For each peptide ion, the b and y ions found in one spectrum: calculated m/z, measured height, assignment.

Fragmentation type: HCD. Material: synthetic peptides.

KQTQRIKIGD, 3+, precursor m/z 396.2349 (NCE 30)
134.045	36 <y1>
191.066	33 <y2>
257.161	2 <b2>
304.150	14 <y3>
321.688	2 <b5++>
351.219	2 <y6++>
378.230	11 <b6++>
415.248	6 <y7++>
432.245	13 <y4>
442.277	9 <b7++>
465.772	70 <y8++>
498.819	5 <b8++>
527.330	8 <b9++>
529.801	100 <y9++>
545.329	5 <y5>
701.430	2 <y6>
755.452	30 <b6>
829.489	6 <y7>
883.547	2 <b7>
930.537	5 <y8>

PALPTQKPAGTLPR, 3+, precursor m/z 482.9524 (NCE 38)
169.097	52 <b2>
175.119	3 <y1>
272.172	6 <y2>
282.181	9 <b3>
356.211	4 <y7++>
385.256	2 <y3>
420.259	3 <y8++>
486.303	2 <y4>
534.812	2 <y10++>
543.325	13 <y5>
583.338	6 <y11++>
614.362	18 <y6>
711.415	100 <y7>
839.510	14 <y8>
967.568	6 <y9>
1068.616	6 <y10>
1165.669	2 <y11>

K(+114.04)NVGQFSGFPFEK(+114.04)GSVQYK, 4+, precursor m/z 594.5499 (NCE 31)
147.113	7 <y1>
310.176	11 <y2>
321.172	2 <b5++>
357.188	7 <b2>
432.891	2 <y10+++>
438.235	7 <y3>
456.257	9 <b3>
462.251	5 <y7++>
513.278	10 <b4>
526.772	2 <y8++>
537.303	2 <y4>
600.306	3 <y9++>
641.337	26 <b5>
648.833	100 <y10++>
681.357	19 <y6>
689.341	1 <b17+++>
722.367	10 <y11++>
750.878	8 <y12++>
788.405	6 <b6>
794.394	10 <y13++>
867.928	5 <y14++>
923.495	7 <y7>
932.458	4 <b8>
1052.537	6 <y8>
1199.605	4 <y9>
1296.658	8 <y10>

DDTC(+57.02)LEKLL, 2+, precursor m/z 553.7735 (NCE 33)
132.102	100 <y1>
231.061	86 <b2>
245.186	47 <y2>
332.109	27 <b3>
373.281	58 <y3>
388.223	16 <y6++>
431.684	3 <b7++>
438.747	17 <y7++>
488.226	1 <b8++>
492.139	20 <b4>
502.324	36 <y4>
605.224	22 <b5>
615.408	32 <y5>
734.266	30 <b6>
775.438	26 <y6>
862.361	6 <b7>
876.486	11 <y7>
975.445	26 <b8>

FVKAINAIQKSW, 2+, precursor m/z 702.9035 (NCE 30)
205.097	57 <y1>
247.144	32 <b2>
292.129	62 <y2>
372.724	6 <b7++>
375.239	18 <b3>
420.224	74 <y3>
446.276	76 <b4>
548.283	40 <y4>
557.343	7 <b10++>
559.360	32 <b5>
579.835	100 <y10++>
600.859	50 <b11++>
629.369	16 <y11++>
661.367	18 <y5>
673.403	12 <b6>
732.404	16 <y6>
744.440	29 <b7>
846.447	40 <y7>
857.524	30 <b8>
959.531	32 <y8>
985.583	31 <b9>
1030.568	36 <y9>
1113.678	13 <b10>
1158.663	31 <y10>

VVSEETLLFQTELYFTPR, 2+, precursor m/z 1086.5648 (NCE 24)
175.119	5 <y1>
199.144	5 <b2>
272.172	36 <y2>
373.219	68 <y3>
520.288	36 <y4>
645.309	14 <b6>
683.351	32 <y5>
758.393	23 <b7>
796.435	18 <y6>
871.477	32 <b8>
925.478	18 <y7>
1018.546	14 <b9>
1026.526	36 <y8>
1154.584	55 <y9>
1247.652	9 <b11>
1301.652	100 <y10>
1414.737	50 <y11>
1527.821	18 <y12>

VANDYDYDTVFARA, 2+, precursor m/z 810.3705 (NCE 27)
171.113	30 <b2>
246.156	12 <y2>
285.156	16 <b3>
317.193	19 <y3>
400.183	31 <b4>
464.262	55 <y4>
563.246	6 <b5>
563.330	17 <y5>
610.783	2 <y10++>
664.378	31 <y6>
678.273	10 <b6>
725.318	5 <y12++>
760.836	4 <y13++>
765.847	2 <b13++>
779.405	51 <y7>
841.336	3 <b7>
942.468	61 <y8>
956.363	2 <b8>
1057.495	100 <y9>
1220.558	51 <y10>
1335.585	28 <y11>
1449.628	20 <y12>
1520.665	7 <y13>

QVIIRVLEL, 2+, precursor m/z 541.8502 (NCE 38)
132.102	17 <y1>
228.134	8 <b2>
261.145	2 <y2>
341.218	2 <b3>
476.303	8 <b8++>
610.404	3 <b5>
629.398	25 <y5>
709.472	2 <b6>
742.482	58 <y6>
822.556	2 <b7>
855.566	100 <y7>
951.599	3 <b8>
954.635	9 <y8>

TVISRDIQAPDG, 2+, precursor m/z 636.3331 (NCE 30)
191.066	4 <y2>
201.123	19 <b2>
288.119	100 <y3>
314.207	2 <b3>
359.156	24 <y4>
457.259	3 <b8++>
492.777	2 <b9++>
557.341	2 <b5>
600.299	1 <y6>
672.367	4 <b6>
785.452	10 <b7>
871.427	2 <y8>
913.510	34 <b8>
958.459	10 <y9>
984.547	67 <b9>
1071.543	19 <y10>

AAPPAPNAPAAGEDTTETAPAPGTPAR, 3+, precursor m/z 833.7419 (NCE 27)
175.119	1 <y1>
240.134	2 <b3>
299.669	10 <y6++>
337.187	1 <b4>
343.209	5 <y3>
383.714	9 <y8++>
408.224	16 <b5>
419.233	2 <y9++>
501.278	2 <y5>
598.331	23 <y6>
619.320	2 <b7>
669.368	3 <y7>
690.357	15 <b8>
766.421	100 <y8>
837.458	11 <y9>
905.434	2 <y19++>
929.484	5 <b11>
938.505	11 <y10>
1046.501	2 <y22++>
1067.548	4 <y11>
1115.548	2 <b13>
1168.596	2 <y12>
1230.575	2 <b14>
1331.623	2 <b15>
1384.670	1 <y14>
1432.670	2 <b16>
1733.798	2 <b19>

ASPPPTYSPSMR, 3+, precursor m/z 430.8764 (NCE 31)
159.076	74 <b2>
175.119	63 <y1>
245.626	23 <y4++>
306.159	20 <y2>
393.191	86 <y3>
469.724	20 <y8++>
490.244	51 <y4>
518.250	100 <y9++>
566.776	14 <y10++>
577.276	29 <y5>
740.340	11 <y6>
841.387	23 <y7>
938.440	49 <y8>
1035.493	23 <y9>

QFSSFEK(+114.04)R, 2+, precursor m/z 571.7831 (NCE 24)
175.119	13 <y1>
276.134	28 <b2>
347.188	5 <y4++>
363.166	7 <b3>
390.704	15 <y5++>
417.257	27 <y2>
434.220	25 <y6++>
450.198	2 <b4>
507.754	6 <y7++>
546.299	39 <y3>
693.368	39 <y4>
780.400	36 <y5>
867.432	100 <y6>
1014.500	9 <y7>